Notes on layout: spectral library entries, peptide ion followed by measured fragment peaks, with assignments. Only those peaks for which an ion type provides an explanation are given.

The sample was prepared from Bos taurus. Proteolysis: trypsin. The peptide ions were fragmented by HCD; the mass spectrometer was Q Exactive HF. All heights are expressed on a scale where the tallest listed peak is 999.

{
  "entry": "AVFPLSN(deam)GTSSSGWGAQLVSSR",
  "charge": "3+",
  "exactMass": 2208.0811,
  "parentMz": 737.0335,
  "mz": [120.081,143.118,159.092,171.112,175.119,183.149,201.124,211.143,244.109,245.129,257.126,262.151,298.176,318.182,336.193,349.182,358.211,413.203,415.229,448.250,561.336,672.368,689.392,760.432,800.425,817.451,888.461,1003.538,1060.544,1147.578,1206.568,1234.635,1321.629],
  "int": [463,209,868,382,212,198,56,126,58,162,59,109,50,100,56,467,55,150,59,480,426,73,437,277,109,999,50,140,194,98,53,94,74],
  "annotation": ["imm F","a2","imm W","b2","y1","int. PL-CO","int. LS","int. PL","int. GW","y2-NH3","int. GAQ","y2","int. PLS","b3","y6-H2O 2+","y3","int. FPL","int. PLSN(deam)","b4","y4","y5","y6-NH3","y6","y7","y8-NH3","y8","b9","y9","y10","y11","b13","y12","y13"]
}
Estimated confidence: probable

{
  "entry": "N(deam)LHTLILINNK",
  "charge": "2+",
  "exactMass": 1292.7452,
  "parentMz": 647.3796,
  "mz": [110.071,129.102,130.087,147.113,199.182,201.124,215.141,227.177,239.116,244.132,251.151,261.157,338.181,358.172,366.178,375.197,467.221,488.285,524.319,533.323,562.299,580.309,601.370,693.391,714.457,788.469,806.475,827.542,928.580],
  "int": [999,546,227,484,157,364,224,169,208,206,243,406,155,140,242,301,225,193,310,346,211,400,286,441,184,143,285,202,401],
  "annotation": ["imm H","y1-H2O","y1-NH3","y1","int. LI-CO","a2","int. TL","int. LI","int. HT","y2-NH3","int. LH","y2","a3","y3-NH3","b3","y3","b4","y4","y9-H2O 2+","y9 2+","b5-H2O","b5","y5","b6","y6","b7-H2O","b7","y7","y8"]
}
Estimated confidence: confident